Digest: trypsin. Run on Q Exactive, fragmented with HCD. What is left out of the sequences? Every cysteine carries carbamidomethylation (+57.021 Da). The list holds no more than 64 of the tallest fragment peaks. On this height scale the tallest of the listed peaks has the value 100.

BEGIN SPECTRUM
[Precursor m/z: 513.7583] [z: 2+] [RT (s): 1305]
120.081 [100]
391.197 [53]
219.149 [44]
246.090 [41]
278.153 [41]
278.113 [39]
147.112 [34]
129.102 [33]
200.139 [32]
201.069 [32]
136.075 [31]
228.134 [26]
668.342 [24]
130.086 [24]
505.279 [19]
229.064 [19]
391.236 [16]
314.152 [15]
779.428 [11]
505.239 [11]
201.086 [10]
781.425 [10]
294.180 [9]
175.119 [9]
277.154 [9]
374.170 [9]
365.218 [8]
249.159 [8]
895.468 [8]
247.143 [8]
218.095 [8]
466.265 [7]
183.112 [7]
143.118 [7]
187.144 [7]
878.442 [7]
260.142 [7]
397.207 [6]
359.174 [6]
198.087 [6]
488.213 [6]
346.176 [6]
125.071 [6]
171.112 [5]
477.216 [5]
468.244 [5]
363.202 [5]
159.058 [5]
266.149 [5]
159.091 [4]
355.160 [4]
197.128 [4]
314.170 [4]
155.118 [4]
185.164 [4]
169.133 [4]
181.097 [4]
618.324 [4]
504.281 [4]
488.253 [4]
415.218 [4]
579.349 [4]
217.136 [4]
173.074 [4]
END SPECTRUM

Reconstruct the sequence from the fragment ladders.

The precursor sits at m/z 513.7583 with charge 2+, so the neutral mass is 1025.502 Da.

Stepping through the y ions from the C-terminus, beginning from water plus a proton (19.018):
y1 147.112: +128.094 = K
y2 278.153: +131.041 = M
y3 391.236: +113.083 = L/I
y4 505.279: +114.043 = N
y5 668.342: +163.063 = Y
y6 781.425: +113.083 = L/I
y7 895.468: +114.043 = N
End of the y ladder to MH+: 131.04 = M

b ladder, starting at 1.007 for a proton, read from the N-terminus:
b2 246.090: +245.083 = a mass that would fit M + N
b3 359.174: +113.084 = L/I

Match = MNIYNIMK, mass (calc.) = 1025.504 Da. The ladders do not distinguish L from I.

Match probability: 0.99
Peak annotations: 147.11 (y1) | 278.15 (y2) | 391.24 (y3) | 505.28 (y4) | 668.34 (y5) | 781.43 (y6) | 895.47 (y7) | 246.09 (b2) | 359.17 (b3) | 129.10 (y1-H2O) | 130.09 (y1-NH3) | 260.14 (y2-H2O) | 488.25 (y4-NH3) | 878.44 (y7-NH3) | 229.06 (b2-NH3) | 218.10 (a2) | 505.24 (prec-NH3 2+) | 391.20 (internal-NIY) | 504.28 (internal-IYNI) | 136.08 (Y immonium)